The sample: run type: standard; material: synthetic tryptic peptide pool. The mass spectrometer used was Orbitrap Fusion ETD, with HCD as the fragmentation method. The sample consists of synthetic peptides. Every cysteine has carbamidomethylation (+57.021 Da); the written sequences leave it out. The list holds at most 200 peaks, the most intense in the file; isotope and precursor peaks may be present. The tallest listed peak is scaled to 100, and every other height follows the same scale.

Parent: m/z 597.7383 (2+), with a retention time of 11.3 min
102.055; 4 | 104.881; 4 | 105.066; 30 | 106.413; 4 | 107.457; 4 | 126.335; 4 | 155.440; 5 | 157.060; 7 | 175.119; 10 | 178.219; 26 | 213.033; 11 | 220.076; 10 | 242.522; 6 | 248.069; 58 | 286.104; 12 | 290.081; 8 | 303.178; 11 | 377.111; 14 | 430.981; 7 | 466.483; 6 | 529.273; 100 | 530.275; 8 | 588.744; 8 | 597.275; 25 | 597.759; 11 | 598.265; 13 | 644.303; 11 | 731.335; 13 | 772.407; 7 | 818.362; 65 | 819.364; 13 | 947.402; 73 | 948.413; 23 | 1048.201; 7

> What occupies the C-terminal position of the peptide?
It is arginine (R).

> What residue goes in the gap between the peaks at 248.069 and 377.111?
The peaks are 129.042 apart, matching glutamate (E) with residue mass 129.043.

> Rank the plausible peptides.
SCESSDPEQR (firm)

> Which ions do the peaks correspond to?
102.055 immonium E
175.119 y1
220.076 a2
248.069 b2
290.081 int CE
303.178 y2
377.111 b3
529.273 y4
530.275 y4 M+1
644.303 y5
731.335 y6
818.362 y7
819.364 y7 M+1
947.402 y8
948.413 y8 M+1

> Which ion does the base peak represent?
m/z 529.273 = y4; the last 4 residues (PEQR), charge 1+.